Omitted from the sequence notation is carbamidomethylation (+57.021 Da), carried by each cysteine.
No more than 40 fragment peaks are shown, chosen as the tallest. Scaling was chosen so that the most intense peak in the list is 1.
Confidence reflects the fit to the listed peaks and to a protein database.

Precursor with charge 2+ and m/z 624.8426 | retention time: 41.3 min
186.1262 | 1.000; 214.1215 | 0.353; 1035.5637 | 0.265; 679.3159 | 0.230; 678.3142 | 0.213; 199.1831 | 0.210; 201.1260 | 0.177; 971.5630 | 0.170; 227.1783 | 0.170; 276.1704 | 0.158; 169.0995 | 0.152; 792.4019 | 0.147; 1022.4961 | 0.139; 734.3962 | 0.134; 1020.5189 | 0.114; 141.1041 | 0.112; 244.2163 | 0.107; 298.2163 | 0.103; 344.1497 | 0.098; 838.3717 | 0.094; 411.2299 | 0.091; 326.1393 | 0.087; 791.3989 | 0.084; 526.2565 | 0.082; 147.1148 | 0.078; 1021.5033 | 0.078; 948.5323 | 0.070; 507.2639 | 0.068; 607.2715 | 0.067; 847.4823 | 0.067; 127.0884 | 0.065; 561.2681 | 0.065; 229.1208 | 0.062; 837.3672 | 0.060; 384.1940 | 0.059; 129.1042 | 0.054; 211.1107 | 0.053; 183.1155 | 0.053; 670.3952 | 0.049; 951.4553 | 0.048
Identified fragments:
  147.1148 y1 +K
  507.2639 y4 +M(+15.99)NV
  734.3962 y6 +NL
  847.4823 y7 +I
  948.5323 y8 +T
  1035.5637 y9 +S
  214.1215 b2 +NV
  129.1042 y1-H2O
  670.3952 y6-CH4SO
  971.5630 y9-CH4SO
  384.1940 b4-H2O
  186.1262 a2
Proposed sequence: NVSTINLM(+15.99)NVK
How sure: 0.99
Elemental formula: C52H93N15O18S; Precursor error: +13.0 ppm; Backbone bonds with an ion: 6 of 10; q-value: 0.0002; Protein: Aldehyde-alcohol dehydrogenase (adhE, A0AAW9JXB7); Protein positions: 443-453; Protein's organism: Carnobacterium maltaromaticum; Observed mass: 1247.671 Da; Stretches of unproven order: N1-V2, N6-L7, M8-V10

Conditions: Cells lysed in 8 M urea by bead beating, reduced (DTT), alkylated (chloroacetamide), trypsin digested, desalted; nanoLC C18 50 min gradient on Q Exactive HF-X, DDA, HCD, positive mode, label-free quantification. Experimental condition: material: bacterial cells; medium: meat simulation medium; time: exponential growth phase. Digestion was done with trypsin. The spectra come from Q Exactive HF-X, and fragmentation was by HCD.